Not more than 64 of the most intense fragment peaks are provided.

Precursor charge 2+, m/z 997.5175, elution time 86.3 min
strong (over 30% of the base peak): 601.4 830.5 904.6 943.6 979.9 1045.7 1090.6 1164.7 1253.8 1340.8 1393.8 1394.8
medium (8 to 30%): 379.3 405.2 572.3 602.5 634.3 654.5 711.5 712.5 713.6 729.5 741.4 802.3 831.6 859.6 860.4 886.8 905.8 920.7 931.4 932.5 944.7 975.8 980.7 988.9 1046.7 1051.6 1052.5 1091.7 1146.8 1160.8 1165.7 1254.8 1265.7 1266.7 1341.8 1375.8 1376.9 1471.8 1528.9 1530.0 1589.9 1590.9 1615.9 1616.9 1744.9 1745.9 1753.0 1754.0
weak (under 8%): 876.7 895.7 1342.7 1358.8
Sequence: K[Label:13C(6)15N(2)]IESGMSYFITQPVYSK[Label:13C(6)15N(2)]
Probability: 99%
Formula: C79[13C]12H140N16[15N]4O27S
Calculated mass: 1993.0201 Da
Precursor mass error: +0.1 ppm
Share of listed intensity explained: 80%
Taxon: Staphylococcus aureus
Neutral mass: 1993.020 Da
Matched peaks: y5 = 601.4, y7 = 830.5, b12 = 1393.8, y9 = 1090.6, b12 M+1 = 1394.8, y11 = 1340.8, b10 = 1164.7, y8 = 943.6, y10 = 1253.8, b8 = 904.6, y9 M+1 = 1091.7, y11 M+1 = 1341.8, y3 = 405.2, precursor-H2O++ = 988.9, b14 = 1589.9, b12-H2O = 1375.8, b10 M+1 = 1165.7, y6-NH3 = 712.5, y14 = 1615.9, b11 = 1265.7, y15 = 1744.9, y5 M+1 = 602.5, y15 M+1 = 1745.9, y10 M+1 = 1254.8, b9 = 1051.6, y14 M+1 = 1616.9, b15 = 1753.0, y13 = 1528.9, b11 M+1 = 1266.7, b7 = 741.4, y8 M+1 = 944.7, y6-NH3 M+1 = 713.6, b12-H2O M+1 = 1376.9, b6 = 654.5, y6 = 729.5, y13 M+1 = 1530.0, y7 M+1 = 831.6, y6-H2O = 711.5, b14 M+1 = 1590.9, b16++ or y16-H2O++ = 920.7, y12 = 1471.8, b9 M+1 = 1052.5, b15 M+1 = 1754.0, b3 = 379.3

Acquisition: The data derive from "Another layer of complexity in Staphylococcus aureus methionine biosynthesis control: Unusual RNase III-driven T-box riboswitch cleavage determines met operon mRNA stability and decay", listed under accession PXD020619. Species sampled: Staphylococcus aureus subsp. aureus str. Newman. Enzymatic digestion was performed using trypsin. Fragmentation mode: CID. The fragment scans are low resolution (about ±0.5 m/z).